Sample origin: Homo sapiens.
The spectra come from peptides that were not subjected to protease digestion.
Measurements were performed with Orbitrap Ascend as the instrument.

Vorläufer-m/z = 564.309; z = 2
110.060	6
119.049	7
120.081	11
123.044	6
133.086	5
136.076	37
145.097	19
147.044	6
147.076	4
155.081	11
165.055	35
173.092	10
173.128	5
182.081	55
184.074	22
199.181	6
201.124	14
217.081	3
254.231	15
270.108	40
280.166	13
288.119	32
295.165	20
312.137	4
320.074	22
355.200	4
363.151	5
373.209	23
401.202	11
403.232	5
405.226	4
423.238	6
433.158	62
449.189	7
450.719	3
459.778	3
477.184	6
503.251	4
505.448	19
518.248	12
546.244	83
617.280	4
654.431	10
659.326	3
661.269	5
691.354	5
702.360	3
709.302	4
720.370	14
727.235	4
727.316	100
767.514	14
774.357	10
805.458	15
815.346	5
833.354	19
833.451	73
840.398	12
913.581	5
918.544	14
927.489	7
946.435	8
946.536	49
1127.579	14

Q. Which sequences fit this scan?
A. SLSREFLLY
Match confidence: strong

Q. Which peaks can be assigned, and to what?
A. 182.081: y1; 295.165: y2; 927.489: y7; 201.124: b2; 720.370: b6; 833.451: b7; 946.536: b8; 702.360: b6-H2O; 173.128: a2; 805.458: a7; 918.544: a8; 120.081: immonium F; 136.076: immonium Y